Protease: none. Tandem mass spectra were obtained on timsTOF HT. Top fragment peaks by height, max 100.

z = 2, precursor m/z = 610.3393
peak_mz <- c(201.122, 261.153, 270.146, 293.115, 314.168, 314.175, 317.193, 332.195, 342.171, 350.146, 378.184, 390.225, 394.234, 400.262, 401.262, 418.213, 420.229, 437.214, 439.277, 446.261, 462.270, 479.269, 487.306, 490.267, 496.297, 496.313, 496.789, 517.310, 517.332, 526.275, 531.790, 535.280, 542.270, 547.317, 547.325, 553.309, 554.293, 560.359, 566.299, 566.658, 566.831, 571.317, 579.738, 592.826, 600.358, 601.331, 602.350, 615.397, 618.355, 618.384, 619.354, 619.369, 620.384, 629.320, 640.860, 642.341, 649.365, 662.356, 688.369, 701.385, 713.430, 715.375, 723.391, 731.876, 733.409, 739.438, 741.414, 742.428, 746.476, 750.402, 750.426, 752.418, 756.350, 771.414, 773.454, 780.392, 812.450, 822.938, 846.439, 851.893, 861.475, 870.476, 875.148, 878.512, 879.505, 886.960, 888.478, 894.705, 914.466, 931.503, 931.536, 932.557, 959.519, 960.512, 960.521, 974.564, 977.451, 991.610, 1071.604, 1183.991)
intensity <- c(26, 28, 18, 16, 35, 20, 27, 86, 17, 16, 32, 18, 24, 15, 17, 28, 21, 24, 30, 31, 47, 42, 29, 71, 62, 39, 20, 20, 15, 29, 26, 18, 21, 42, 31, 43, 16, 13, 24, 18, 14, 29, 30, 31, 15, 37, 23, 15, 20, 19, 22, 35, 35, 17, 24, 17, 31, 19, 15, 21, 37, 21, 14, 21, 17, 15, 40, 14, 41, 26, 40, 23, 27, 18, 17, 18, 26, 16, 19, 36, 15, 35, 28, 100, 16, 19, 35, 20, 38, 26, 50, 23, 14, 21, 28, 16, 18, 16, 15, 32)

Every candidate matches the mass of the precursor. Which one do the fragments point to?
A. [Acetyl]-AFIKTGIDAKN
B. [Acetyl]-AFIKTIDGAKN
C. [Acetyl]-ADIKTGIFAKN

C = [Acetyl]-ADIKTGIFAKN.

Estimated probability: 0.99
Matched peaks:
* 261.153 = y2
* 314.168 = a3
* 332.195 = y3
* 342.171 = b3
* 479.269 = y4
* 496.297 = y9^2
* 553.309 = b5-H2O
* 571.317 = b5
* 601.331 = precursor-H2O^2
* 649.365 = y6
* 723.391 = b7-H2O
* 741.414 = b7
* 750.426 = y7
* 861.475 = y8-NH3
* 870.476 = b8-H2O
* 878.512 = y8
* 888.478 = b8
* 959.519 = b9
* 974.564 = y9-NH3
* 991.610 = y9